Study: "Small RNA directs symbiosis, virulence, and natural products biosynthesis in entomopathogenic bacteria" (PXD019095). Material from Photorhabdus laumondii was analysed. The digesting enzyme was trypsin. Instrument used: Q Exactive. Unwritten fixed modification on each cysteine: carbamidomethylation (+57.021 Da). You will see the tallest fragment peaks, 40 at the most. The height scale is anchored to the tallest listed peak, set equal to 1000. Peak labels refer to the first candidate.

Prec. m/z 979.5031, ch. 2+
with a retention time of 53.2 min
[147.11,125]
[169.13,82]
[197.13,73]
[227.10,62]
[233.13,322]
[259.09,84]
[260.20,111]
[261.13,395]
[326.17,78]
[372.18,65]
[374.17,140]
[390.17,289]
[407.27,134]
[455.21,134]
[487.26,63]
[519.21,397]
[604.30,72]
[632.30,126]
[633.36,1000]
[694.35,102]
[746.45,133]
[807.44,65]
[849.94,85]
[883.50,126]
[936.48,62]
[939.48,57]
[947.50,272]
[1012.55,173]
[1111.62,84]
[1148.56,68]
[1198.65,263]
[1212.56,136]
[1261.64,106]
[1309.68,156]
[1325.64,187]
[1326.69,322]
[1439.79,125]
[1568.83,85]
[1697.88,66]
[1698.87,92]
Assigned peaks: 147.11 is y1, 260.20 is y2, 407.27 is y3, 633.36 is y5, 746.45 is y6, 883.50 is y7, 1012.55 is y8, 1111.62 is y9, 1198.65 is y10, 1439.79 is y12, 1568.83 is y13, 1697.88 is y14, 261.13 is b2, 390.17 is b3, 519.21 is b4, 632.30 is b5, 1212.56 is b10, 1325.64 is b11, 1309.68 is y11-NH3, 197.13 is b2-CH4SO, 326.17 is b3-CH4SO, 455.21 is b4-CH4SO, 1148.56 is b10-CH4SO, 1261.64 is b11-CH4SO, 233.13 is a2, 604.30 is a5, 947.50 is prec-CH4SO^2+, 227.10 is int PE, 259.09 is int EE, 372.18 is int LEE, 374.17 is int PEF, 487.26 is int IPEF, 1698.87 is y14 iso1
Best candidate: M[+15.9949]LEEIQSVEHIPEFIK
Confidence: 0.99
Formula: C88H140N20O28S | Share of listed intensity explained: 88% | Cleavages seen: 13 of 15 | Source protein: Citrate synthase (GPY51_02795, A0A6L9JJ64) | Position in protein: 275-290 | Species: Photorhabdus laumondii | Precursor neutral mass: 1956.992 Da